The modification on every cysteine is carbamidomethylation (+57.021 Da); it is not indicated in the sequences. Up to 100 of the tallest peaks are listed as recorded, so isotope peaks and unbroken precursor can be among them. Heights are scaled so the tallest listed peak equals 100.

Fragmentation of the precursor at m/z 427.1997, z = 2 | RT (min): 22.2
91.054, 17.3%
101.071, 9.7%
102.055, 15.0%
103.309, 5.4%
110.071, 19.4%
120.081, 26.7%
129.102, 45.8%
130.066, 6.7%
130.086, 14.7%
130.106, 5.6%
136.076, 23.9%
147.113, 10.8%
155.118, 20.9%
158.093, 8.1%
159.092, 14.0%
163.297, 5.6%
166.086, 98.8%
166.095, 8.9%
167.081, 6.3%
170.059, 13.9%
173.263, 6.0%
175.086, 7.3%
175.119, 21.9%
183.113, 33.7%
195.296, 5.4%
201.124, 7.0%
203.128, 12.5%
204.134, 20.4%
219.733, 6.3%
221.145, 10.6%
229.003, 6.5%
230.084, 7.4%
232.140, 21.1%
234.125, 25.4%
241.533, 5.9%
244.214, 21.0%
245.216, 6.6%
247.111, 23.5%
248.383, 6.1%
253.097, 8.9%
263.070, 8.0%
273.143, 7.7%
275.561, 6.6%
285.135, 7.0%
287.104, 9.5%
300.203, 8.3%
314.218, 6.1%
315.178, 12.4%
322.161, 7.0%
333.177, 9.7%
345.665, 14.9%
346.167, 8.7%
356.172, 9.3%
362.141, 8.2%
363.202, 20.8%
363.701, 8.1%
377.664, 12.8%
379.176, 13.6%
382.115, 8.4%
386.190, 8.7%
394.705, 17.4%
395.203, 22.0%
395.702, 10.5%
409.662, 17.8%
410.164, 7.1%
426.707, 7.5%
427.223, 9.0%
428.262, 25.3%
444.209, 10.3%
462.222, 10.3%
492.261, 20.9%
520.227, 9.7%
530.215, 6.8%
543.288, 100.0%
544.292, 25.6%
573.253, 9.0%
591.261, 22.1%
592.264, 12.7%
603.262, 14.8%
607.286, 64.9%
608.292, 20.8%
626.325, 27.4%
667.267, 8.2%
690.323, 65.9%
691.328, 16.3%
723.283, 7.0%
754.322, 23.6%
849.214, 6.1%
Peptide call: VM(+15.99)DIM(+15.99)GR - 0.99
Modifications: oxidation on M2 and oxidation on M5 | Monoisotopic mass: 852.3834 Da | Bond coverage: 6 of 6
Peak annotations: 175.119: y1 +R; 232.140: y2 +G; 379.176: y3 +M(+15.99); 492.261: y4 +I; 607.286: y5 +D; 754.322: y6 +M(+15.99); 377.664: y6++; 247.111: b2 +VM(+15.99); 362.141: b3 +D; 158.093: y1-NH3; 315.178: y3-CH4SO; 428.262: y4-CH4SO; 543.288: y5-CH4SO; 690.323: y6-CH4SO; 345.665: y6-CH4SO++; 183.113: b2-CH4SO; 395.203: precursor-CH4SO++; 346.167: y6-CH4SO++ isotope; 395.702: precursor-CH4SO++ isotope; 544.292: y5-CH4SO isotope; 608.292: y5 isotope; 691.328: y6-CH4SO isotope

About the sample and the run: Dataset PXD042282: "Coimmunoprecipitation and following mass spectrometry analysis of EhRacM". Organism(s): Entamoeba histolytica HM-1:IMSS. The peptides come from proteins digested with trypsin. The instrument used was Orbitrap Fusion Lumos.